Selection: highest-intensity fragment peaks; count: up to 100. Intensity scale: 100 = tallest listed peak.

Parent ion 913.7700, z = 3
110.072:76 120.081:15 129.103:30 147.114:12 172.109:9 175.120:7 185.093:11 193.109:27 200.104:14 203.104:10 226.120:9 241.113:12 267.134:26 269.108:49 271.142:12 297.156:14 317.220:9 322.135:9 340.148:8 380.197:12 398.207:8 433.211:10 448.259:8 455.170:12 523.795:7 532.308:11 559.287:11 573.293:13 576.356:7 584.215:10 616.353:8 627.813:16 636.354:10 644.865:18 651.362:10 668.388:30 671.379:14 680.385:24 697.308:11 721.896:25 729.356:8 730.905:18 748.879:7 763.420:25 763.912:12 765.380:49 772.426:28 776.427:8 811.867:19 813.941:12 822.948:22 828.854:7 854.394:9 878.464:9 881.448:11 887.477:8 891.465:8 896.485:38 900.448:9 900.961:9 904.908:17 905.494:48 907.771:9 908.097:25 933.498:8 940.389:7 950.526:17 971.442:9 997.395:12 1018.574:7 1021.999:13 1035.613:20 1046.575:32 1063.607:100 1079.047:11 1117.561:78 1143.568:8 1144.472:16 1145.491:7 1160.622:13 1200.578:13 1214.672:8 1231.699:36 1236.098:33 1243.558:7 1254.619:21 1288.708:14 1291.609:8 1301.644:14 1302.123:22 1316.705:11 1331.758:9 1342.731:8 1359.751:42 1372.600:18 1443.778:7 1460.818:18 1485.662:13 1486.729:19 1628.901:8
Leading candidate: HMADEINEGFVEIHPEDAEKMGIK, almost certain
Mods: none; Molecular formula: C118H183N31O40S2; Share of listed intensity explained: 36%; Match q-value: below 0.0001; Source protein: F420-dependent formate dehydrogenase 1 subunit alpha (fdhA1, Q6LXQ1); Location: 584-607; Precursor neutral mass: 2738.288 Da; Order not shown by the fragments: H1-M2, N7-E8, P15-E16, A18-E19, G22-I23
Fragment assignments: 1117.561 = y10, 110.072 = H immonium, 269.108 = b2, 1236.098 = y22(2+), 129.103 = y1-H2O, 908.097 = prec-NH3(3+), 1254.619 = y11, 811.867 = b14(2+), 1372.600 = b12, 1144.472 = b10, 627.813 = y11(2+), 120.081 = F immonium, 1485.662 = b13, 1021.999 = y18(2+), 1200.578 = y21(2+), 241.113 = a2, 997.395 = b9, 455.170 = b4, 380.197 = int. EIH, 147.114 = y1, 697.308 = b6, 559.287 = y10(2+), 584.215 = b5, 433.211 = int. EGFV, 907.771 = prec-H2O(3+), 322.135 = b3-H2O, 317.220 = y3, 900.448 = y16(2+), 340.148 = b3, 776.427 = y7, 448.259 = y4, 891.465 = y8, 576.356 = y5, 748.879 = y13(2+), 940.389 = b8, 1243.558 = b11

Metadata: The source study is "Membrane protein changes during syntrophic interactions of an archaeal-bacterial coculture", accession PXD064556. Organisms in this study: Nitratidesulfovibrio vulgaris str. Hildenborough and Methanococcus maripaludis S2. Experimental condition: material: whole cells; medium: CCMA medium, anaerobic, 37 °C; time: stationary phase. The enzyme used for digestion was trypsin. The instrument was Orbitrap Exploris 480, and the fragmentation method was HCD.